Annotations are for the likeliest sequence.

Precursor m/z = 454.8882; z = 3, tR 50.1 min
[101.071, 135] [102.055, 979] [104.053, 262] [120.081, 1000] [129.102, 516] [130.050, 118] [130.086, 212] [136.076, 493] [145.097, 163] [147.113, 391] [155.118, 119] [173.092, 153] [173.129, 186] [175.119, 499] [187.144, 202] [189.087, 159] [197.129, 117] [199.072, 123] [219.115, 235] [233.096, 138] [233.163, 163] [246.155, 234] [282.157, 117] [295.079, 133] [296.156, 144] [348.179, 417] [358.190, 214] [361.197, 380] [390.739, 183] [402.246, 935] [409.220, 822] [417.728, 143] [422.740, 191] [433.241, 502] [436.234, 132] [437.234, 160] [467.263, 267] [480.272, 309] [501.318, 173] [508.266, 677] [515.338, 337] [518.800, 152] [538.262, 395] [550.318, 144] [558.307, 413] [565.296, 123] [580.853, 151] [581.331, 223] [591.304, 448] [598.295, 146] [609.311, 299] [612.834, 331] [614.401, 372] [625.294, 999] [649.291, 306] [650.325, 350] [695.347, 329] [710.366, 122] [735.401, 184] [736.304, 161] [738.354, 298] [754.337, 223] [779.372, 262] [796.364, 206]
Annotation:
- y1, 175.119
- y2, 246.155
- y3, 409.220
- y4, 538.262
- y5, 625.294
- y6, 754.337
- b3, 361.197
- b4, 508.266
- b5, 609.311
- b6, 738.354
- b5-H2O, 591.304
- b5-H2O++, 296.156
- a4, 480.272
- a6, 710.366
- imm E, 102.055
- imm F, 120.081
- imm Y, 136.076
Hits:
1. RFGFTESEYAR (very high, 99%)
Modifications: none
Elemental formula: C61H87N17O19
Calculated monoisotopic mass: 1361.6364 Da
Explained intensity: 43%
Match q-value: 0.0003
Measured neutral mass: 1361.643 Da
Order not fixed by the main ion series: R1-G3

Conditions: The proteins underwent trypsin digestion. MS2 spectra: HCD, acquired on Orbitrap Exploris 480.